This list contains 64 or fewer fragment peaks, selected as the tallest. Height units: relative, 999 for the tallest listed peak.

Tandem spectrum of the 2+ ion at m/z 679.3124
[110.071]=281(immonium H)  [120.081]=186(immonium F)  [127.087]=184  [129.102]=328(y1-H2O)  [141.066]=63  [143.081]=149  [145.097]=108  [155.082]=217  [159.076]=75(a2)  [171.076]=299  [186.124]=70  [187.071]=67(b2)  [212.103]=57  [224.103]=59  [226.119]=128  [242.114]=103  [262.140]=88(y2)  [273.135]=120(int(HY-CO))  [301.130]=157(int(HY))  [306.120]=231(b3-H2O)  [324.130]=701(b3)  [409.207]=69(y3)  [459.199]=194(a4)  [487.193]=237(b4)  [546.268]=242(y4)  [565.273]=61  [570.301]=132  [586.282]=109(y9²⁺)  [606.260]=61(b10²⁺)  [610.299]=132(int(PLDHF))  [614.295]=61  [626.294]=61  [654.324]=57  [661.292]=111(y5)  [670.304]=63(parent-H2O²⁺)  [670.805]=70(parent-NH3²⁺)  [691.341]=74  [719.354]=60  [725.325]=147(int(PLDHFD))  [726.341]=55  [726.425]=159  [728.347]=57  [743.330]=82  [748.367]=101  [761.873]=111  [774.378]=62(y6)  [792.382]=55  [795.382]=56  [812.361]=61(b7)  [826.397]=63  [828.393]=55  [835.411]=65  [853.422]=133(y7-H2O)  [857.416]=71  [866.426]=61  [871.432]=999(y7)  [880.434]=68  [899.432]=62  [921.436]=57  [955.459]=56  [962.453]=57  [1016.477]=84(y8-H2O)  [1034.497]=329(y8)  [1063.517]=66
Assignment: GEHYPLDHFDK (0.99)
Mods: none
Formula: C62H84N16O19
Calculated mass: 1356.6099 Da
Error: +0.3 ppm
Explained intensity: 62%
Protein's organism: Homo sapiens
Observed mass: 1356.610 Da

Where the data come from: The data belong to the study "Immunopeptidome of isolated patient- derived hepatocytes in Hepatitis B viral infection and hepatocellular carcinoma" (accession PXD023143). The sample was obtained from Homo sapiens. Conditions of this sample: extract: HLA-I bound peptides (immunoprecipitation). Protease treatment was omitted before the peptides were measured. Run on Orbitrap Fusion Lumos, fragmented with HCD.